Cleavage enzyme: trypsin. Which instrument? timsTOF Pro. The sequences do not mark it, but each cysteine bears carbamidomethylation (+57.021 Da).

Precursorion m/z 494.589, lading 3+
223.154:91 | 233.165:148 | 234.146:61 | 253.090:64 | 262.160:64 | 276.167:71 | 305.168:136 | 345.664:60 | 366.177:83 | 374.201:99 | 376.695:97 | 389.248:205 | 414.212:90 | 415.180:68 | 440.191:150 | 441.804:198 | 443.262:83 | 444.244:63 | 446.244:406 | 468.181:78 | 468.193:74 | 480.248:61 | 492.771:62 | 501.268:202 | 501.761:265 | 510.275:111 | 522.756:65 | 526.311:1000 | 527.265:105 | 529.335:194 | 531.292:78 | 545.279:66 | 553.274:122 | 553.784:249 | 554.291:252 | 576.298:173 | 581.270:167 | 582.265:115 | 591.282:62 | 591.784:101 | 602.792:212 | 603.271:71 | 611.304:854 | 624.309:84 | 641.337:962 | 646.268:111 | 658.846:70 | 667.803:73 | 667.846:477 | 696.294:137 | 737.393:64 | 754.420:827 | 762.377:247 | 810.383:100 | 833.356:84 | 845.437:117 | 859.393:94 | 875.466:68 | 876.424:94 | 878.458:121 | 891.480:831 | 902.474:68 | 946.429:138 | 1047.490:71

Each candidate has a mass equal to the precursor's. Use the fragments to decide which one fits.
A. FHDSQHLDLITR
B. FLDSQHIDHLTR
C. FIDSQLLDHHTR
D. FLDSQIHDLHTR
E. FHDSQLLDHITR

Answer: B, FLDSQHIDHLTR. Per candidate, the matched b and y ions number 3 for A, 12 for B, 8 for C, 10 for D and 6 for E.

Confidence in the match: firm, 99%
Ion assignments: a2 (233.165), y2 (276.167), internal HID (366.177), y3 (389.248), y7^2 (446.244), internal DSQH (468.181), y8-H2O^2 (501.268), y8-NH3^2 (501.761), y8^2 (510.275), y4 (526.311), y9-NH3^2 (545.279), y9^2 (553.784), y9^2 isotope (554.291), b5 (591.282), y10-NH3^2 (602.792), y10^2 (611.304), y5-NH3 (624.309), y5 (641.337), y11-H2O^2 (658.846), y11^2 (667.846), y6-NH3 (737.393), y6 (754.420), y7 (891.480)